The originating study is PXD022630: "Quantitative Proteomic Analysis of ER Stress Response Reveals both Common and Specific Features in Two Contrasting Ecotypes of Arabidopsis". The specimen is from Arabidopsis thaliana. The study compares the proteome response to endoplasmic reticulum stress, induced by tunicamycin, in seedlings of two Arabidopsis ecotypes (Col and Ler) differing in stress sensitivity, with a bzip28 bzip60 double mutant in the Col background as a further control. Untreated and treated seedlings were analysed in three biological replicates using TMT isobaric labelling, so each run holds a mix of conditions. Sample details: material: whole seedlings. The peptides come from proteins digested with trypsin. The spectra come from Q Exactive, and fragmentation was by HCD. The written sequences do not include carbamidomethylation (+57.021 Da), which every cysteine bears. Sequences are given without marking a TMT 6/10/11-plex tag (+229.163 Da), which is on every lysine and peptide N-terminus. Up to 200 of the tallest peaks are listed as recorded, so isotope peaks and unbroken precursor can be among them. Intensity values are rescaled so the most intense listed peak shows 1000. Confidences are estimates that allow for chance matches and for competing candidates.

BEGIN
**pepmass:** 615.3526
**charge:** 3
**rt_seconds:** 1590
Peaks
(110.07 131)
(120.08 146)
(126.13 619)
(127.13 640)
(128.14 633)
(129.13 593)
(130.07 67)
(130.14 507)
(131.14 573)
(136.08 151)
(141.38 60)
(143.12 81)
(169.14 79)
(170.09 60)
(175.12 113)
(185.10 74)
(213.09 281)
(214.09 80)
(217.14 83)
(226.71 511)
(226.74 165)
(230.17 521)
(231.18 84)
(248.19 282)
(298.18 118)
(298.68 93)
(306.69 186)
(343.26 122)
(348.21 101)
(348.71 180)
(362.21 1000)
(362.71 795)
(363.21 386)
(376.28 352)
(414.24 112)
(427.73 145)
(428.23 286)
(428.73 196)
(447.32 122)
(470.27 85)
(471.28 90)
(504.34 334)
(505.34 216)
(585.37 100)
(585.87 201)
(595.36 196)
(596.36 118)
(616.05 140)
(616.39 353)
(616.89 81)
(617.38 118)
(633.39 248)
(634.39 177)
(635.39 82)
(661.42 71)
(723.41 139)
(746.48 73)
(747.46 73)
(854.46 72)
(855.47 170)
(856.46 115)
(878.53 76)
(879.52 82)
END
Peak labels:
- immonium H, 110.07
- reporter ion, 126.13
- reporter ion, 127.13
- reporter ion, 128.14
- reporter ion, 129.13
- reporter ion, 130.14
- reporter ion, 131.14
- cleaved tag, 230.17
- cleaved tag 13C, 231.18
- b3(2+), 298.18
- b3(2+) 13C, 298.68
- b1, 343.26
- b4(2+), 362.21
- b4(2+) 13C, 362.71
- b4(2+) 13C2, 363.21
- y1, 376.28
- b5(2+), 427.73
- y2, 447.32
- y3, 504.34
- y3 13C, 505.34
- b3, 595.36
- b3 13C, 596.36
- y4, 633.39
- y4 13C, 634.39
- y4 13C2, 635.39
- b4, 723.41
- y5, 746.48
- b5, 854.46
Possible identities:
  IHDQMIMLEGAK - confident, 99%
PTMs: only the fixed ones
Elemental formula: C75[13C]8H140N18[15N]2O22S2
Monoisotopic mass: 1843.0102 Da
Precursor mass error: +14.0 ppm
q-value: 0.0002
Observed mass: 1843.036 Da
Residues whose order the peaks leave open: H2-D3, I6-M7